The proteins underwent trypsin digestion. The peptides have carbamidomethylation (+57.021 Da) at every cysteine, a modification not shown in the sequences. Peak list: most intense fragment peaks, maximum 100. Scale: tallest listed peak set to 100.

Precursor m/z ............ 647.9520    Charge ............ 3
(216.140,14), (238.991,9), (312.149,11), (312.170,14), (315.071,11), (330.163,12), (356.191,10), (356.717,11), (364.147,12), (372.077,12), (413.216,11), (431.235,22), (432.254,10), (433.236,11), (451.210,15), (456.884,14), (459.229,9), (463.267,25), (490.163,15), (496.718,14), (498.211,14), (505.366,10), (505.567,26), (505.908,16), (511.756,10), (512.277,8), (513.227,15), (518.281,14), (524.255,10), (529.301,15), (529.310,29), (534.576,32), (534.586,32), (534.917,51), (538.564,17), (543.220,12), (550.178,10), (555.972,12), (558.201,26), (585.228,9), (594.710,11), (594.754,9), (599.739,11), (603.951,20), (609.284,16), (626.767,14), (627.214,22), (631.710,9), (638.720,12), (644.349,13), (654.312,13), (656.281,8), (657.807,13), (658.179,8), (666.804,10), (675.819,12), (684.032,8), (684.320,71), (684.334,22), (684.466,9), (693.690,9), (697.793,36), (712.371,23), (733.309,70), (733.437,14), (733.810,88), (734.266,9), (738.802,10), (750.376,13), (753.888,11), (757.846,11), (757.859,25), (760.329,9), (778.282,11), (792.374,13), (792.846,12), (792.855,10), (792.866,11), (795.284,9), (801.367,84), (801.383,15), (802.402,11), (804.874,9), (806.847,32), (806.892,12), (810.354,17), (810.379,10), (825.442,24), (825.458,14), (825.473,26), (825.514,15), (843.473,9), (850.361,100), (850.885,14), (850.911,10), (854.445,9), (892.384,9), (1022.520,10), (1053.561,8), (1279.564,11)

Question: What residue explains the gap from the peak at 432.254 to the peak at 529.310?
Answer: Subtraction gives 97.056, which matches the residue mass of proline (P) (97.053).

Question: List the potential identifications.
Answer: EISFAY[+79.9663]EVLS[+79.9663]NPEKR 99%

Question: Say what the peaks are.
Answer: 330.163 (b3), 432.254 (y3), 459.229 (b4-H2O), 511.756 (y8++), 529.310 (y4), 684.320 (y11-H3PO4++), 697.793 (y10++), 712.371 (y6-H3PO4), 733.309 (y11++), 733.810 (y11++ isotope), 757.859 (y12-H3PO4++), 801.367 (y13-H3PO4++), 806.847 (y12++), 810.354 (y6), 825.458 (y7-H3PO4), 850.361 (y13++), 1053.561 (y9-H3PO4)

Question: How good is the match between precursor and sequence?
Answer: Referenced to the computed m/z of 647.9514, the error is +1.0 ppm.

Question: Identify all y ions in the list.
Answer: y3, y4, y6, y8, y10, y11, y12 and y13.

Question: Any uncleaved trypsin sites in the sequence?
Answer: 1: after K14.

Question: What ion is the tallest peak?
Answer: m/z 850.361 is due to y13++, that is, the last 13 residues (SFAYEVLSNPEKR), charge 2+.